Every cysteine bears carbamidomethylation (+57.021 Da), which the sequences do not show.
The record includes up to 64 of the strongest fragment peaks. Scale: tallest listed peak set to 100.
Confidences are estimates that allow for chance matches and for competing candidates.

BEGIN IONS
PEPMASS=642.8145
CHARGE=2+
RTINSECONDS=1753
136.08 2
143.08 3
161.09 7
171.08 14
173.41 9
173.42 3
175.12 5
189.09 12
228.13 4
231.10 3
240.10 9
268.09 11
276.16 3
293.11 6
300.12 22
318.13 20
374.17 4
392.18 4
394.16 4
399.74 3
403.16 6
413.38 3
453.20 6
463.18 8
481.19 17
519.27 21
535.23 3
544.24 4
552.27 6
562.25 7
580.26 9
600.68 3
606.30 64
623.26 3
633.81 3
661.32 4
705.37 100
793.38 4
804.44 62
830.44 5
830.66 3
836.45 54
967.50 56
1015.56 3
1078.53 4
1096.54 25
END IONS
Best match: STEYVVSGWTR
Assignment confidence: almost certain, 99%
PTMs: none; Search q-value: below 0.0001; Source protein: Uncharacterized protein (FEAC_03060, A0A0D8FY82); Taxon: Ferrimicrobium acidiphilum; Measured neutral mass: 1283.614 Da
Assigned peaks: y1 at 175.12, y2 at 276.16, y4 at 519.27, y5 at 606.30, y6 at 705.37, y7 at 804.44, y8 at 967.50, y9 at 1096.54, b2 at 189.09, b3 at 318.13, b4 at 481.19, b5 at 580.26, y9-H2O at 1078.53, b2-H2O at 171.08, b3-H2O at 300.12, b4-H2O at 463.18, b5-H2O at 562.25, b6-H2O at 661.32, a2 at 161.09, a4 at 453.20, a5 at 552.27, precursor-H2O^2 at 633.81, int. TE at 231.10, int. EY at 293.11, int. EYV-H2O at 374.17, int. EYV at 392.18, int. TEY at 394.16, imm(Y) at 136.08

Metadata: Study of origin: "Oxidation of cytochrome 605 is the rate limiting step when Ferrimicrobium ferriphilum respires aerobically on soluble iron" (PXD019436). The specimen is from Ferrimicrobium acidiphilum DSM 19497. The sample: strain: DSM 19497; material: cells. For digestion, trypsin was used. Fragmentation: HCD; instrument: Orbitrap Fusion.